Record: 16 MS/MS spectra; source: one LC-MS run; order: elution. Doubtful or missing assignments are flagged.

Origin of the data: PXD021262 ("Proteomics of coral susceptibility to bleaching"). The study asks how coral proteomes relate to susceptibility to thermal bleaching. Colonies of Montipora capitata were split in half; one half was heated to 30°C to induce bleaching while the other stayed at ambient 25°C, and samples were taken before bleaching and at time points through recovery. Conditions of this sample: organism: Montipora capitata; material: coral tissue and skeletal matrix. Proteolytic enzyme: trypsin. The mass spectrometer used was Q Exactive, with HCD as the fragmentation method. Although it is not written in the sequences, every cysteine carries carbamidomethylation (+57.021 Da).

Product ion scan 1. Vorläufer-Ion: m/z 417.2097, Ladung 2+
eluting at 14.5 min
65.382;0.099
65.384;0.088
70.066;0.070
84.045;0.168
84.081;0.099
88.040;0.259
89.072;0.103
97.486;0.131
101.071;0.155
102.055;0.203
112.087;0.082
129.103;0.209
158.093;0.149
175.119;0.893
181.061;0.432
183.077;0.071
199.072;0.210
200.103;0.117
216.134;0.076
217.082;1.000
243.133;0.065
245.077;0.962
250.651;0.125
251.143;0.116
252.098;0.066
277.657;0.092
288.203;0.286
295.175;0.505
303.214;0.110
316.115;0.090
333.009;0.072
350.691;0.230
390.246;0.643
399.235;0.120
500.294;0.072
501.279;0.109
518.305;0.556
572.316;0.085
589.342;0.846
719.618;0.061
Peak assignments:
y1+ +R	175.119
y2+ +K	303.214
y3+ +S	390.246
y4+ +Q	518.305
y5+ +A	589.342
y5++	295.175
b2+ +DE	245.077
b3+ +A	316.115
y1-NH3+	158.093
y4-H2O+	500.294
y4-NH3+	501.279
y4-H2O++	250.651
y4-NH3++	251.143
y5-NH3+	572.316
y6-H2O++	350.691
a1+	88.040
a2+	217.082
internal AQ	200.103
internal SK	216.134
imm(E-H2O)	84.045
imm(K-NH3)	84.081
imm(Q)	101.071
imm(E)	102.055
imm(R-NH3)	112.087
Possible identities:
  DEAQSKR (99%)
Modified residues: none; Formula: C32H56N12O14; Backbone bonds with an ion: 5 of 6; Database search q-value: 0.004; Neutral mass: 832.405 Da

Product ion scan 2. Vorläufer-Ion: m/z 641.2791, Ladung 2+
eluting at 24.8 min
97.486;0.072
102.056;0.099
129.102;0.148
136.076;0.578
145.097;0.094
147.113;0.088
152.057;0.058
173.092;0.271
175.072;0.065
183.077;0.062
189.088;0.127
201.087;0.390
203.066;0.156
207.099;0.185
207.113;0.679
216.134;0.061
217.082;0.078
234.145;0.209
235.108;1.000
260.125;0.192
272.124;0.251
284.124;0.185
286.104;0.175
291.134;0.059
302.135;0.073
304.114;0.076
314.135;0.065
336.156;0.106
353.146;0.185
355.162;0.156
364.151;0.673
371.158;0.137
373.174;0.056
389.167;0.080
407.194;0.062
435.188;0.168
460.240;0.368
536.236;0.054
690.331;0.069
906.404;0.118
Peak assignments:
y1+ +K	147.113
y2+ +S	234.145
y4+ +PE	460.240
y6+ +TE	690.331
y8+ +SE	906.404
b2+ +SD	203.066
b3+ +T	304.114
y1-H2O+	129.102
y2-H2O+	216.134
b3-H2O+	286.104
a2+	175.072
imm(E)	102.056
Possible identities:
  SDTASETEPESK at M+1 (99%)
Modified residues: none; Formula: C50H81N13O26; Backbone bonds with an ion: 7 of 11; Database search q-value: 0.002; Neutral mass: 1280.544 Da (M+1 peak)

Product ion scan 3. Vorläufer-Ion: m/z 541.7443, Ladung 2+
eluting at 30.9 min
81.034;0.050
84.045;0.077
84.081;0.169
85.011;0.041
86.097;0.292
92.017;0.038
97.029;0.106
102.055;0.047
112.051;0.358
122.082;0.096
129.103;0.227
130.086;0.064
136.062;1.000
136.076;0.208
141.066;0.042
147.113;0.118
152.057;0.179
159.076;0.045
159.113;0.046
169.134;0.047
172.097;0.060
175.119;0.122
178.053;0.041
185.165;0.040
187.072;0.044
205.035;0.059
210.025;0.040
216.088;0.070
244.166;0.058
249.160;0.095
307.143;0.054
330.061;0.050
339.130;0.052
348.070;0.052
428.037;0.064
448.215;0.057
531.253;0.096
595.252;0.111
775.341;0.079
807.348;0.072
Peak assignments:
y1+ +R	175.119
y4+ +TGD	448.215
y5+ +M[+15.9949]	595.252
b2+ +EG	187.072
y5-CH4SO+	531.253
b8-H2O+	775.341
a1+	102.055
a2+	159.076
imm(E-H2O)	84.045
imm(L/I)	86.097
Possible identities:
  EGTSIM[+15.9949]TGDR (75%)
  ASGGSAMTDASK (5%)
Neutral mass: 1081.474 Da

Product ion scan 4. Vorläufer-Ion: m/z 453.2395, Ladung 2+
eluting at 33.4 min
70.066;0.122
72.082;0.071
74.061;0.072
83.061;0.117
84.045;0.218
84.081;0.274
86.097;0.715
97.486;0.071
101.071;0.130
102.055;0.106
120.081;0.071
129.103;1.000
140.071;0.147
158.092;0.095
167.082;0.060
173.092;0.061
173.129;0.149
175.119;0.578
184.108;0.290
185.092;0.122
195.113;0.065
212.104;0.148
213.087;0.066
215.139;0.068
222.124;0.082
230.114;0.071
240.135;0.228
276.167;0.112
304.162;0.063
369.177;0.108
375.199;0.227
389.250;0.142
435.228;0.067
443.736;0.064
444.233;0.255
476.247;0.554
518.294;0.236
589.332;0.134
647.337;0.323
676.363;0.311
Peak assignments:
y1+ +R	175.119
y2+ +T	276.167
y3+ +L	389.250
y4+ +E	518.294
y5+ +E	647.337
y1-NH3+	158.092
b2-H2O+	240.135
b3-H2O+	369.177
a1+	102.055
prec-H2O++	443.736
imm(T)	74.061
imm(E-H2O)	84.045
imm(K-NH3)	84.081
imm(L/I)	86.097
prec-H2O++ iso1	444.233
Possible identities:
  EKEELTR at M+1 (90%)
Modified residues: none; Formula: C37H65N11O15; Backbone bonds with an ion: 5 of 6; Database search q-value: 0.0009; Neutral mass: 904.464 Da (M+1 peak)

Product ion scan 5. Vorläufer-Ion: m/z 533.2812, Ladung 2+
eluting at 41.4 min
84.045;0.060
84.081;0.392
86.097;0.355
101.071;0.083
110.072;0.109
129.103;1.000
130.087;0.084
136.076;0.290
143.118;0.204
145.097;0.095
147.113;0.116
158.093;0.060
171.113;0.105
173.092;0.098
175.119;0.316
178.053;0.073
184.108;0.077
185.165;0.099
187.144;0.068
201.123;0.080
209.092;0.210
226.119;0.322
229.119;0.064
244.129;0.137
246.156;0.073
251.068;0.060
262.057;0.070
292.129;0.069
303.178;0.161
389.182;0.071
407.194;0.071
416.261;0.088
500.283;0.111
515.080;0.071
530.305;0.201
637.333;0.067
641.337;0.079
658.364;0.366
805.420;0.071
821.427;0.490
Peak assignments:
y1+ +R	175.119
y2+ +A	246.156
y3+ +G	303.178
y4+ +I	416.261
y5+ +N	530.305
y6+ +Q	658.364
y7+ +Y	821.427
b2+ +DK	244.129
b3+ +Y	407.194
y1-NH3+	158.093
y6-NH3+	641.337
b2-H2O+	226.119
b3-H2O+	389.182
internal IG-CO	143.118
internal IG	171.113
internal YQ	292.129
imm(Q-NH3)	84.045
imm(K-NH3)	84.081
imm(L/I)	86.097
imm(Q)	101.071
imm(Y)	136.076
Possible identities:
  DKYQNIGAR at M+1 (99%)
Modified residues: none; Formula: C45H73N15O15; Backbone bonds with an ion: 7 of 8; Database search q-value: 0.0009; Neutral mass: 1064.548 Da (M+1 peak)

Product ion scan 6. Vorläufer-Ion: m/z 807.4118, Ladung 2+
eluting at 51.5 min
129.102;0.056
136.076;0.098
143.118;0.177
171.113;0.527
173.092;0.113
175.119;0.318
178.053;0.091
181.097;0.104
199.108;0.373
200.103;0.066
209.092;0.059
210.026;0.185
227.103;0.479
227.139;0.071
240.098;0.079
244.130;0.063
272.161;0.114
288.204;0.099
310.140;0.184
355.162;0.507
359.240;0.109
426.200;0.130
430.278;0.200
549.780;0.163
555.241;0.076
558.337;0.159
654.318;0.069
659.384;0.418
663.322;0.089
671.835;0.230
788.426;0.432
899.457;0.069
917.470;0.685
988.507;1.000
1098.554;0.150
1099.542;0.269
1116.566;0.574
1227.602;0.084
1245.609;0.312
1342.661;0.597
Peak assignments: none
Possible identities: unidentified
Neutral mass: 1612.809 Da

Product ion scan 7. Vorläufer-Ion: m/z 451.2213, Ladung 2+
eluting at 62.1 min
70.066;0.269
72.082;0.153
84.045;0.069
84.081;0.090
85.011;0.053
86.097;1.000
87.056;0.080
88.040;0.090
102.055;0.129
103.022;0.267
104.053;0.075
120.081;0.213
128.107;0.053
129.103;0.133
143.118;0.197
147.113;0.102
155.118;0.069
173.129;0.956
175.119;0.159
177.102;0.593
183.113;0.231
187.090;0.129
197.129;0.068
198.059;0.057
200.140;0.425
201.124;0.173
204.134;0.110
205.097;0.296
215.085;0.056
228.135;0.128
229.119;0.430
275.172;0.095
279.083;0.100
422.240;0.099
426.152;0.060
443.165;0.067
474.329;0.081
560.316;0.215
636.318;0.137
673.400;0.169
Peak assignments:
y1+ +K	147.113
y2+ +G	204.134
y3+ +A	275.172
y4+ +F	422.240
b2+ +SI	201.124
y1-H2O+	129.103
y6-CH4SO+	636.318
b2-H2O+	183.113
a2+	173.129
internal MM[+15.9949]F	426.152
imm(K-NH3)	84.081
imm(L/I)	86.097
imm(M)	104.053
imm(F)	120.081
Possible identities:
  SIMM[+15.9949]FAGK at M+1 (45%)
  SIM[+15.9949]MFAGK at M+1 (30%)
Neutral mass: 900.428 Da (M+1 peak)

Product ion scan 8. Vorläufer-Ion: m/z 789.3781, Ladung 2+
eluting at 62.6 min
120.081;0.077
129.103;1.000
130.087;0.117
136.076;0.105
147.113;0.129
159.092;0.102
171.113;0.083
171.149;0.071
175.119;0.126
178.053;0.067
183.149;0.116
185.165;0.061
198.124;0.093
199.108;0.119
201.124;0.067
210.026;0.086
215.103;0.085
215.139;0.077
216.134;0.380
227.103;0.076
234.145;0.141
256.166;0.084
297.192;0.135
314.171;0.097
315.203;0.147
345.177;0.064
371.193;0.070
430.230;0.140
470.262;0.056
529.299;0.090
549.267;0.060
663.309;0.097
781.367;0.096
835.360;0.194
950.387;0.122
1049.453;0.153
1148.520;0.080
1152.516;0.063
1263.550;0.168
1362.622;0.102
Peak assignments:
y1+ +R	175.119
y6+	781.367
y9+ +ENQ	1152.516
y10-H2O+	1263.550
a2+	171.149
imm(F)	120.081
Possible identities:
  VVPEENQGEICFR at M+1 (65%)
Neutral mass: 1576.742 Da (M+1 peak)

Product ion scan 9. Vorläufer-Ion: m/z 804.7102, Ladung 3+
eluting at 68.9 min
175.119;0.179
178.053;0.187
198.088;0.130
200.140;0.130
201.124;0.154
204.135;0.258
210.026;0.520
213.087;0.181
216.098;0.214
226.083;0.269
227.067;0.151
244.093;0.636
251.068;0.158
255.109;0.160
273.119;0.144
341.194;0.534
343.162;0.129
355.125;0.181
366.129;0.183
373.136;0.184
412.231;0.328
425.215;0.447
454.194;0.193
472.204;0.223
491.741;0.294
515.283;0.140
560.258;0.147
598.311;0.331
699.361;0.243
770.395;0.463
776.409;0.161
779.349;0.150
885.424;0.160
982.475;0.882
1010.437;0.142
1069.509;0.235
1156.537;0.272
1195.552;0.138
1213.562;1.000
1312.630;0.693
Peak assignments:
y1+ +R	175.119
y7+	982.475
y7++	491.741
y8+ +S	1069.509
Possible identities:
  DADGRPDDAVAKESWENHLQR at M+3 (45%)
Neutral mass: 2411.109 Da (M+3 peak)

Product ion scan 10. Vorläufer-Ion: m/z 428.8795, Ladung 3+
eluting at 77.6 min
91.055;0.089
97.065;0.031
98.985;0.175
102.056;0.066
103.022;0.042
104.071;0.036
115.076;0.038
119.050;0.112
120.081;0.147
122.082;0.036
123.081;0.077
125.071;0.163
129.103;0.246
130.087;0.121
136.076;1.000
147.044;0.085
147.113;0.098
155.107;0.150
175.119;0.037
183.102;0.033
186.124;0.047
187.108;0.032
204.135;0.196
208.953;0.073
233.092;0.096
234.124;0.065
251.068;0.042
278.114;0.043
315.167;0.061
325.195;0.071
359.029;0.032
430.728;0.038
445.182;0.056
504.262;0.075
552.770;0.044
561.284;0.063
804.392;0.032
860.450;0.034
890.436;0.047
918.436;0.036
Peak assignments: none
Possible identities: no confident match
Neutral mass: 1283.617 Da

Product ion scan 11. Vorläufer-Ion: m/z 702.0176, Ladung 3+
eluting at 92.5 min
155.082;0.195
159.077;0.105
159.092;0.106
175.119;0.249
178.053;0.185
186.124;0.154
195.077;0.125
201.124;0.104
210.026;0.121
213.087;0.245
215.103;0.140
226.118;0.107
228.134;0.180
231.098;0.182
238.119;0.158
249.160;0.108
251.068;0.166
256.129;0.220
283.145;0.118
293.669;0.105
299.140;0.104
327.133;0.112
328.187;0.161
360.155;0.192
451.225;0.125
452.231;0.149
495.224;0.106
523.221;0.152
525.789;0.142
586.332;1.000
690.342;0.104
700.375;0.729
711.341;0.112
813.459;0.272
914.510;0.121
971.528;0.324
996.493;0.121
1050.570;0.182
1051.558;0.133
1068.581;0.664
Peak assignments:
y7+	996.493
imm(W)	159.092
Possible identities:
  EKIDPTPYYWYTDQRK at M+1 (60%)
  TGSSVETWIGLNDNLREGR (5%)
Neutral mass: 2103.031 Da (M+1 peak)

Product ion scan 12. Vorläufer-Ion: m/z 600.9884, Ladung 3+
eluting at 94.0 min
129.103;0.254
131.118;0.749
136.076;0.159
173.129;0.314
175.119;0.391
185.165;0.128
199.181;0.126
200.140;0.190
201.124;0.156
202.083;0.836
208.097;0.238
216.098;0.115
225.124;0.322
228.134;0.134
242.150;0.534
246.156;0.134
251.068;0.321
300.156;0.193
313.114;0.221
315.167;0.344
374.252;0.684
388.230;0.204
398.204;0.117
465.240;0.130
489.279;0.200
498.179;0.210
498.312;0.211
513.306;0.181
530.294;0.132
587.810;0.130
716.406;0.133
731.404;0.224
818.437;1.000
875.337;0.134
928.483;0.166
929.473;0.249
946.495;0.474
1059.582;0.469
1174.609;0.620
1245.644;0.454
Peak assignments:
y1+ +R	175.119
y7+	818.437
y8+ +Q	946.495
y9+ +I	1059.582
y9++	530.294
y11+ +GE	1245.644
y8-H2O+	928.483
y8-NH3+	929.473
y8-NH3++	465.240
internal GEI	300.156
Possible identities:
  KIANEGEIQILTNDSR (80%)
Neutral mass: 1799.943 Da

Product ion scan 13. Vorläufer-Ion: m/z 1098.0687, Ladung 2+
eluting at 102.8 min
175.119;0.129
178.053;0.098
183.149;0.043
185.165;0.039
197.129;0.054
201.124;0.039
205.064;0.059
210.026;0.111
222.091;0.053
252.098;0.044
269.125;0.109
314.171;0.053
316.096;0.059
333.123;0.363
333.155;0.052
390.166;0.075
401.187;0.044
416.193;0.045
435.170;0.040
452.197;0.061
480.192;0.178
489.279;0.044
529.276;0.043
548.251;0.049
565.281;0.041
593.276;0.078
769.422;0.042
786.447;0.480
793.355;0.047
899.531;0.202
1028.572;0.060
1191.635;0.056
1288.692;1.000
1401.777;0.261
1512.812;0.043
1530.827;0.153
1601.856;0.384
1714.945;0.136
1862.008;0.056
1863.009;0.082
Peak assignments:
y1+ +R	175.119
y4+ +TVN	489.279
y7+ +PLS	786.447
y8+ +I	899.531
y9+ +E	1028.572
y10+ +Y	1191.635
y11+ +P	1288.692
y12+ +L	1401.777
y13+ +E	1530.827
y14+ +A	1601.856
y15+ +I	1714.945
y16+ +F	1862.008
b2+ +M[+15.9949]G	205.064
b3+ +Q	333.123
b4+ +F	480.192
b5+ +I	593.276
b7+ +AE	793.355
y7-NH3+	769.422
y13-H2O+	1512.812
b3-CH4SO+	269.125
b3-NH3+	316.096
b4-CH4SO+	416.193
b5-CH4SO+	529.276
a4+	452.197
a5+	565.281
internal LS	201.124
internal IAE	314.171
internal GQF	333.155
internal PYE	390.166
y16+ iso1	1863.009
Possible identities:
  M[+15.9949]GQFIAELPYEIPLSTVNR at M+1 (99%)
Modified residues: oxidation on M1; Formula: C99H156N24O30S; Backbone bonds with an ion: 13 of 18; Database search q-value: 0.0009; Neutral mass: 2194.123 Da (M+1 peak)

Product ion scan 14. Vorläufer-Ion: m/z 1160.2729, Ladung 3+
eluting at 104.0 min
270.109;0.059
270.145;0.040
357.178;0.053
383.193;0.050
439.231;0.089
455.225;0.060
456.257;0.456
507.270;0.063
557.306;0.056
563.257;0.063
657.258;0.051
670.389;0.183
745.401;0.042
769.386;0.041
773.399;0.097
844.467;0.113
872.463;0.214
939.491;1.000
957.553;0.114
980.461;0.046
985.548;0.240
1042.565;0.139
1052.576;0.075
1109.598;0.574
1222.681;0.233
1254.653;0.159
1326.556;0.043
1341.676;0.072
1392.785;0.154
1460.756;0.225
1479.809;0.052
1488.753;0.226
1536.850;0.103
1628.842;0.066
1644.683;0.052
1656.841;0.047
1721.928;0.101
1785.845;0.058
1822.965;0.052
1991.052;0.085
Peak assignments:
y4+	456.257
y5+ +T	557.306
y6+ +L	670.389
y9+ +PGD	939.491
y10+ +L	1052.576
y11+ +G	1109.598
y12+ +L	1222.681
y14+ +GL	1392.785
y15+ +S	1479.809
y16+ +G	1536.850
y18+ +GQ	1721.928
y19+ +T	1822.965
y21+ +PA	1991.052
b4+	563.257
b6+ +PL	773.399
b7+ +V	872.463
b8+ +L	985.548
b9+ +G	1042.565
b11+ +PD	1254.653
b12+ +S	1341.676
b13+ +F	1488.753
b15+ +PA	1656.841
y4-NH3+	439.231
a6+	745.401
a7+	844.467
a8+	957.553
a13+	1460.756
a15+	1628.842
internal GPD	270.109
internal PAT	270.145
internal LGPD	383.193
internal PATGQ	455.225
Possible identities:
  YNRD[+14.0157]PLVLGPDSFPATGQGSGLLGLPGDLTPPSR (70%)
  YNR[+14.0157]DPLVLGPDSFPATGQGSGLLGLPGDLTPPSR (20%)
Neutral mass: 3477.797 Da

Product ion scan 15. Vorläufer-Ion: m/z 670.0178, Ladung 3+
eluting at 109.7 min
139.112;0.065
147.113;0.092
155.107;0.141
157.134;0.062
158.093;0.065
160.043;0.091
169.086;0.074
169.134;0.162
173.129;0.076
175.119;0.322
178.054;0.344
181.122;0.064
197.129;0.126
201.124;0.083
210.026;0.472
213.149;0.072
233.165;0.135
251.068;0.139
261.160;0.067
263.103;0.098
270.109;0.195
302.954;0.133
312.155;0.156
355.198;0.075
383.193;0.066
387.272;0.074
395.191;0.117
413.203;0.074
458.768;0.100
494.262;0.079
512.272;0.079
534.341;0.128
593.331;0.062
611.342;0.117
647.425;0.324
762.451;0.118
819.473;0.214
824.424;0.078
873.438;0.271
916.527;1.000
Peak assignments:
y1+ +R	175.119
y3+ +VL	387.272
y4+ +F	534.341
y5+ +L	647.425
y6+ +D	762.451
y7+ +G	819.473
y8+ +P	916.527
y8++	458.768
b2+ +VP	197.129
b5+ +VDT	512.272
b6+ +V	611.342
b8+ +FD	873.438
y1-NH3+	158.093
b5-H2O+	494.262
b6-H2O+	593.331
a2+	169.134
internal TV-CO	173.129
internal TV	201.124
internal LF-CO	233.165
internal LF	261.160
internal FD	263.103
internal PGD	270.109
internal PVD	312.155
internal PGDL	383.193
internal PVDT	413.203
Possible identities:
  VPVDTVFDAM[+15.9949]PGDLFVLR at M+1 (90%)
  APLETVFDAM[+15.9949]PGDIFVLR at M+1 (5%)
Modified residues: oxidation on M10; Formula: C92H143N21O27S; Backbone bonds with an ion: 11 of 17; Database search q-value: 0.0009; Neutral mass: 2007.032 Da (M+1 peak)

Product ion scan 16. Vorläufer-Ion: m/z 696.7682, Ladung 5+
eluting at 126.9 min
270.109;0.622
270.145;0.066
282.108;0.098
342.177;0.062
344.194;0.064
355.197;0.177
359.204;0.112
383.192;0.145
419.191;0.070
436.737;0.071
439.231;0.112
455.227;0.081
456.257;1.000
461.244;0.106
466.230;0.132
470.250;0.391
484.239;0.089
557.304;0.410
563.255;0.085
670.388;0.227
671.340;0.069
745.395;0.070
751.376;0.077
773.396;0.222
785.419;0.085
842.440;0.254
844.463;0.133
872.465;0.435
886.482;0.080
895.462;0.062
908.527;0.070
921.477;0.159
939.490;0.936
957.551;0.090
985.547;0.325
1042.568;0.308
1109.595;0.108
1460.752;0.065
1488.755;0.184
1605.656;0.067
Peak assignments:
y3+ +PSR	359.204
y4+ +P	456.257
y5+ +T	557.304
y6+ +L	670.388
y7+ +D	785.419
y8+ +G	842.440
y9+ +P	939.490
y9++	470.250
y11+ +GL	1109.595
b4+	563.255
b6+ +PL	773.396
b7+ +V	872.465
b7++	436.737
b8+ +L	985.547
b9+ +G	1042.568
b12++ +PDS	671.340
b13+ +F	1488.755
y3-NH3+	342.177
y4-NH3+	439.231
y9-H2O+	921.477
y9-H2O++	461.244
a6+	745.395
a7+	844.463
a8+	957.551
a13+	1460.752
internal GPD	270.109
internal PAT	270.145
internal LGPD	383.192
internal PGDLT	484.239
Possible identities:
  YNRD[+14.0157]PLVLGPDSFPATGEGSGLLGLPGDLTPPSR (30%)
  YNR[+14.0157]DPLVLGPDSFPATGEGSGLLGLPGDLTPPSR (10%)
Neutral mass: 3478.805 Da